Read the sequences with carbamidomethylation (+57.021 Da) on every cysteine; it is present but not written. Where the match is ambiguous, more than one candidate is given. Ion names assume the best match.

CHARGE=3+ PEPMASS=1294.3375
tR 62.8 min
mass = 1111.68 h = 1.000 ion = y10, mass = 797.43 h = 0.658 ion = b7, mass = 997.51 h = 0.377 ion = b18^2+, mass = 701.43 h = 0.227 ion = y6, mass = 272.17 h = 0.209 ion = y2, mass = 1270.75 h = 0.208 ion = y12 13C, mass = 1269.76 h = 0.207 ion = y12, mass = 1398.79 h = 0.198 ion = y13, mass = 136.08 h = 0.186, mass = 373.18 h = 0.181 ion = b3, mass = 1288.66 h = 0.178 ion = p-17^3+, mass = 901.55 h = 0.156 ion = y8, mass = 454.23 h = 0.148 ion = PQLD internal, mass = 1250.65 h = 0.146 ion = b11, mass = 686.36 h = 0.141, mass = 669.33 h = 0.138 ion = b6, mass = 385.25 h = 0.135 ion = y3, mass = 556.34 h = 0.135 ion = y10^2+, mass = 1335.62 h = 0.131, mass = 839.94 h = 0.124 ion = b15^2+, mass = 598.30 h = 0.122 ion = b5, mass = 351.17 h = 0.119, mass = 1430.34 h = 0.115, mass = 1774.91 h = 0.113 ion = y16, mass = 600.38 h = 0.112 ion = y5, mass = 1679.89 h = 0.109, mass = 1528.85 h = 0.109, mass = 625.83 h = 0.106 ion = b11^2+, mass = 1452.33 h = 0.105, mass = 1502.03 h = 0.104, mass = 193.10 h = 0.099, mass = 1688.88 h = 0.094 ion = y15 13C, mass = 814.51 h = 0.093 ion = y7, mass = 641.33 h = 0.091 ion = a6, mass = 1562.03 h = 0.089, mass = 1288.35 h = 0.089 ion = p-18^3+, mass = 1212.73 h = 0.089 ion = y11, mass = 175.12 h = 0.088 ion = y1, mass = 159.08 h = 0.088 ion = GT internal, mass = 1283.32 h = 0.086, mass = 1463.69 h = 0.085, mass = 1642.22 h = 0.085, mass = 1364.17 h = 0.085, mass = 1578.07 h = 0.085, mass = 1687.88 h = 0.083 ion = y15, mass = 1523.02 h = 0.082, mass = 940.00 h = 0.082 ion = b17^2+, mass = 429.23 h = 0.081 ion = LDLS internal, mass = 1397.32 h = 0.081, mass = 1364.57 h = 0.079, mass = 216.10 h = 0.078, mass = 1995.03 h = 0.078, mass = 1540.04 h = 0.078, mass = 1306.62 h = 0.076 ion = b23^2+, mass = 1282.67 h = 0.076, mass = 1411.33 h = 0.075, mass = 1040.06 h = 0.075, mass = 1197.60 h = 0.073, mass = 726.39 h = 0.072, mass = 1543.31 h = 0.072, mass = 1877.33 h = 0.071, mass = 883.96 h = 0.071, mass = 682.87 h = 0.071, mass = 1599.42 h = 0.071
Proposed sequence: SREPQAKPQLDLSIDSLDLSCEEGTPLSITSKLPR (99%)
PTMs: only the fixed ones; Formula: C165H278N46O59S; Calculated mass: 3879.9888 Da; Precursor mass error: +0.5 ppm; Share of listed intensity explained: 67%; Species: Homo sapiens; Order not shown by the fragments: S1-E3, P4-Q5, P8-D11, L12-D15, S16-L17, C21-E22, P26-L27, S31-K32

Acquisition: Source species: Homo sapiens. The sample: clinical group: histologically normal; time: fetal; material: ovary; extract: basic reversed-phase peptide fractionation; method: basic reversed-phase fractionation, LTQ Orbitrap Elite; fraction: 17. Digested with trypsin. These are HCD spectra.